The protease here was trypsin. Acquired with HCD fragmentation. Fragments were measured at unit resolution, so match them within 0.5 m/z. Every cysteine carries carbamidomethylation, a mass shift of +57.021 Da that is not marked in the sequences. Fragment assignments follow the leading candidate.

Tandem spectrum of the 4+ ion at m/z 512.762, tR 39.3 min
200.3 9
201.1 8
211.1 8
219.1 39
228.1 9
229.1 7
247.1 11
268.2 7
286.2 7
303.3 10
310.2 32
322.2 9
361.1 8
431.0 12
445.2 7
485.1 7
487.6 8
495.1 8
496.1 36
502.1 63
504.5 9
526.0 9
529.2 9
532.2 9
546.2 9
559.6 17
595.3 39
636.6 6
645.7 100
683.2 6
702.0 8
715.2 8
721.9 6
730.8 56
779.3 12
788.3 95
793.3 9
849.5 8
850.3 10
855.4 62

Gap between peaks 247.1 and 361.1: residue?
The peaks are 114.0 apart, matching asparagine (N) with residue mass 114.0.

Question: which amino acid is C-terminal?
R, that is, arginine.

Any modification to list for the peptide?
None to report.

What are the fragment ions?
219.1 → a2
247.1 → b2
322.2 → y2
361.1 → b3
431.0 → y11(3+) or b8(2+)
487.6 → y13(3+)
502.1 → y8(2+)
526.0 → y14(3+)
532.2 → y4
559.6 → y9(2+)
595.3 → y10(2+)
636.6 → y11-18(2+)
645.7 → y11(2+)
702.0 → y12(2+)
730.8 → y13(2+)
788.3 → y14(2+)

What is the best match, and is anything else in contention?
DMNIDGITADGKREPIFR - 99%

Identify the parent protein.
Aminopeptidase AmpS (ampS, P39762), residues 387 to 404.

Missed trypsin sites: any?
The number of missed sites is 2: after K12 and R13.